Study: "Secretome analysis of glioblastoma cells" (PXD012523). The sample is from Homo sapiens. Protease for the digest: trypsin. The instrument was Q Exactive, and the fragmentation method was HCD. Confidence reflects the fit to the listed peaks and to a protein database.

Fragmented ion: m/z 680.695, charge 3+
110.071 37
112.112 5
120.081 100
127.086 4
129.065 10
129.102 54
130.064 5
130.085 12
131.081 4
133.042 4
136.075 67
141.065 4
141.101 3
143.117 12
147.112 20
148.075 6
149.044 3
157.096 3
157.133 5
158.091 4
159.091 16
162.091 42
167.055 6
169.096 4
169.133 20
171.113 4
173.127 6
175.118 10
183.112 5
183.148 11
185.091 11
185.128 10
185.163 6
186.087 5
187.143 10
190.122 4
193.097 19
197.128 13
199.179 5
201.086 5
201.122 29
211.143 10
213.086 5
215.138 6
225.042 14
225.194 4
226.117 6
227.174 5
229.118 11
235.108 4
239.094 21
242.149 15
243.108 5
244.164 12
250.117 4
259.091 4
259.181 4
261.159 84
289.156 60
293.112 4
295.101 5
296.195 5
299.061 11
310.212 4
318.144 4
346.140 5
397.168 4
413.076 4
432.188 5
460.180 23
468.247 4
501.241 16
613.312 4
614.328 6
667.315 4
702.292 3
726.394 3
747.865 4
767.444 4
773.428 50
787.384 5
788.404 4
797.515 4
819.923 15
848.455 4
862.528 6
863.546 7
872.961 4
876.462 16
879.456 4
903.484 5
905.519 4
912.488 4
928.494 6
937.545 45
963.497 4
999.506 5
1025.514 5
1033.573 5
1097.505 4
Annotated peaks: y1 175.12, y4 501.24, y5 614.33, y8 937.55, y14++ 819.92, b2 289.16, b7 879.46, b15++ 876.46, y1-NH3 158.09, a2 261.16, H immonium 110.07, F immonium 120.08, Y immonium 136.08, W immonium 159.09
Assignment: [+26.0157]-VYIGSFWSHPLLIPDNR
Confidence: probable, 90%
Alternatives: nothing close
PTMs: an acetaldehyde adduct on the N-terminus
Backbone bonds with an ion: 8 of 16
Observed mass: 2039.063 Da
Residues the ladder does not order: V1-Y2, G4-W7, S8-H9, P10-L12, P14-D15